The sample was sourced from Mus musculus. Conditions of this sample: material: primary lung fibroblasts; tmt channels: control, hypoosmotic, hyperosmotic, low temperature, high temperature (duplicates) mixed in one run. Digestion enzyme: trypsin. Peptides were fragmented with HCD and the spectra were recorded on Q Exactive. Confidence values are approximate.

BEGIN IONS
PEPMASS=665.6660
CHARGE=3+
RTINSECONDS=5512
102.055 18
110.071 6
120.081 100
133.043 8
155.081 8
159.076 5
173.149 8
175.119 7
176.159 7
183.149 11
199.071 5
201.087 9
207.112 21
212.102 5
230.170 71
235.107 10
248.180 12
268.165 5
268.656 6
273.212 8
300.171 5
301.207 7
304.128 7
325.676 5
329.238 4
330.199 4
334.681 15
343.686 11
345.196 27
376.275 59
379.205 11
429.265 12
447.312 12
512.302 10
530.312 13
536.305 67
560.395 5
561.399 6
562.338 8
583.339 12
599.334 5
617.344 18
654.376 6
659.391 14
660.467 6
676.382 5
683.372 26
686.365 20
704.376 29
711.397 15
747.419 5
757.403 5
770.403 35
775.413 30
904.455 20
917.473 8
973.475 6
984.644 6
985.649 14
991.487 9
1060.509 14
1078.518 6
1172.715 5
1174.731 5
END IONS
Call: (tmt)-AQTSSAESSFSFC(cam)K(tmt) [99%]
PTMs: a TMT 6/10/11-plex tag on the N-terminus, carbamidomethylation on C13 and a TMT 6/10/11-plex tag on K14
Elemental formula: C80[13C]8H137N19[15N]2O29S
Explained intensity: 71%
Bond coverage: 13 of 13
Precursor neutral mass: 1993.976 Da
Order not shown by the fragments: none
Assigned peaks: y1 (376.275); y2 (536.305); y2 2+ (268.656); y3 (683.372); y4 (770.403); y5 (917.473); b1 (301.207); b2 (429.265); b3 (530.312); b4 (617.344); b5 (704.376); b6 (775.413); b7 (904.455); b8 (991.487); b9 (1078.518); b3-H2O (512.302); b4-H2O (599.334); b5-H2O (686.365); b6-H2O (757.403); b8-H2O (973.475); b9-H2O (1060.509); a1 (273.212); a5 (676.382); a6 (747.419); SA internal (159.076); AE internal (201.087); SF-CO internal (207.112); SF internal (235.107); immonium E (102.055); immonium F (120.081); immonium C(cam) (133.043); cleaved tag (230.170)